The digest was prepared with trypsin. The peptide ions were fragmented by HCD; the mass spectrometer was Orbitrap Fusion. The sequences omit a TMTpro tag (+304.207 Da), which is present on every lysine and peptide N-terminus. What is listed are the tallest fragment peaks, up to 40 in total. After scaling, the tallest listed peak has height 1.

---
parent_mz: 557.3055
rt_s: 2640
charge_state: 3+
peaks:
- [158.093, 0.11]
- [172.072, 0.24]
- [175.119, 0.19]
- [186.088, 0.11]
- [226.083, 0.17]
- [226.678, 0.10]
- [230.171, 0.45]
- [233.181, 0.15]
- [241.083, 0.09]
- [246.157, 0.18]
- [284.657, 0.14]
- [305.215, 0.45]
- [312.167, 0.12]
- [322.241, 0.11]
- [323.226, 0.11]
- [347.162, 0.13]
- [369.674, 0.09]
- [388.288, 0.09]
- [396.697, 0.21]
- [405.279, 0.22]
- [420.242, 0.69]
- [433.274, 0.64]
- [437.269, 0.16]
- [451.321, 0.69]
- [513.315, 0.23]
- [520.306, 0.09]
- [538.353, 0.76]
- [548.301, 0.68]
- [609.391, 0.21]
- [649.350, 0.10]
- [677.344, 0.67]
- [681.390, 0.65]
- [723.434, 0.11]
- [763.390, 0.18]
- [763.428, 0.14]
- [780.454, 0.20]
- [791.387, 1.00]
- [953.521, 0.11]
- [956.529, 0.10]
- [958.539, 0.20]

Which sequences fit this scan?
DQENVGNASK
P(correct): 0.99

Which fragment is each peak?
m/z 791.387: b(4)
m/z 538.353: y(2)
m/z 420.242: b(1)
m/z 451.321: y(1)
m/z 548.301: b(2)
m/z 677.344: b(3)
m/z 305.215: intact tag
m/z 172.072: internal-GN
m/z 609.391: y(3)
m/z 780.454: y(5)
m/z 763.390: a(4)
m/z 763.428: y(5)-NH3
m/z 186.088: internal-NA
m/z 723.434: y(4)
m/z 158.093: internal-NA-CO
m/z 649.350: a(3)
m/z 520.306: a(2)

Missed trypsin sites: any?
No site was missed.

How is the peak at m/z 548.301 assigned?
It is b(2) at m/z 548.301: the first 2 residues (DQ), charge 1+.

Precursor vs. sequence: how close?
theoretical_mz=557.3049; error=+1.1 ppm.